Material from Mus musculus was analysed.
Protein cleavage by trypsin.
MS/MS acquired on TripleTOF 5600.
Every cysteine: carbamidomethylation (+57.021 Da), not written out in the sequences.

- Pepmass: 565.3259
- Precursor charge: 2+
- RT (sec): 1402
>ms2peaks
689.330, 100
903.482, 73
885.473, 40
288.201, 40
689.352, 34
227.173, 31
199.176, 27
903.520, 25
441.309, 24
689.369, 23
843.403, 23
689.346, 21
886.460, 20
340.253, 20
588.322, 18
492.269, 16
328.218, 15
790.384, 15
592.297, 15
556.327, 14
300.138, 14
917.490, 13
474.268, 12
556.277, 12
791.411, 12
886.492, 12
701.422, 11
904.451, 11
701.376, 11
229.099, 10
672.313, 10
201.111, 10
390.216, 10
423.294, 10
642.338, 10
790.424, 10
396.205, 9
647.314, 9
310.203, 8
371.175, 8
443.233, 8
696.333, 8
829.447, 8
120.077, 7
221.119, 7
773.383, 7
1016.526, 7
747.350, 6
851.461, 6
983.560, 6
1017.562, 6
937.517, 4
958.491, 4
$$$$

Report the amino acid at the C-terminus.
Arginine [R].

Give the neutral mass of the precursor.
A neutral mass of 1128.637 Da follows from (m/z − 1.00728) × 2.

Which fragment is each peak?
y4 390.216
y6 +MA 592.297
y7 +P 689.346
y8 +T 790.384
y9 +L 903.482
b2 +IL 227.173
b3 +L 340.253
b4 +T 441.309
y5-H2O 443.233
y7-NH3 672.313
y9-H2O 885.473
y9-NH3 886.460
b4-H2O 423.294
b10-H2O 937.517
prec-H2O^2+ 556.327
int PMA 300.138
int PMAA 371.175

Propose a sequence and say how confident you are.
{"ILLTPMAAGSR": "confident, 99%"}

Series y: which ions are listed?
y4, y6, y7, y8 and y9.

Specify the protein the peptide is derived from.
Collagen alpha-1(XII) chain (Col12a1, Q60847), residues 366 to 376.